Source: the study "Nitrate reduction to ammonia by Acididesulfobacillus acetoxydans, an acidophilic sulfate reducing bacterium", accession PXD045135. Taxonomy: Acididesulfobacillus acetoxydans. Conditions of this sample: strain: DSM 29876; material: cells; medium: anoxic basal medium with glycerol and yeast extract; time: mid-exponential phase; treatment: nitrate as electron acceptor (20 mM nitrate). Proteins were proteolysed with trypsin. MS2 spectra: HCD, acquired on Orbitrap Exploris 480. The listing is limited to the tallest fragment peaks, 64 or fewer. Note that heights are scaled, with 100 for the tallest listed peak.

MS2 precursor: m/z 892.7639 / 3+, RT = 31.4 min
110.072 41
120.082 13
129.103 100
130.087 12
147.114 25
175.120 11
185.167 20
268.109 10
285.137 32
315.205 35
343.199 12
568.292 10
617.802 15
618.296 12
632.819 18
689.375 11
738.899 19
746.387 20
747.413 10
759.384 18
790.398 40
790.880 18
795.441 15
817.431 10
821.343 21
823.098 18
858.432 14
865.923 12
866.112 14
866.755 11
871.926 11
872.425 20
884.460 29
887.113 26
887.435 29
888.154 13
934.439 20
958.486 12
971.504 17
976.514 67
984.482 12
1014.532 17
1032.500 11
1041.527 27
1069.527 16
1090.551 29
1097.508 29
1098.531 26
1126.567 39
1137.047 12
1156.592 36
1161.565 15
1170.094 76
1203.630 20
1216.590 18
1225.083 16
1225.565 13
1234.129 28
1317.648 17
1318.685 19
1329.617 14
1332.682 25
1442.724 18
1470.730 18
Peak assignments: [(147.114, "y(1)"), (821.343, "y(7)"), (934.439, "y(8)"), (1097.508, "y(9)"), (343.199, "b(3)"), (984.482, "b(9)"), (1329.617, "b(12)"), (1442.724, "b(13)"), (790.398, "b(14) 2+"), (871.926, "b(15) 2+"), (129.103, "y(1)-H2O"), (130.087, "y(1)-NH3"), (285.137, "b(5)-NH3 2+"), (315.205, "a(3)"), (110.072, "H immonium"), (872.425, "b(15) 2+ 13C")]
Putative IDs:
#1 KVDQDEGIVTDEIHYLTADEEEK (prob. 90%)
Mods: none | Formula: C114H178N28O46 | Precursor mass error: +9.3 ppm | Intensity explained: 31% | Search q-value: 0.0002 | Source protein: DNA-directed RNA polymerase subunit beta (rpoB, A0A8S0VVU2) | Residues: 461-483 | Protein's organism: Acididesulfobacillus acetoxydans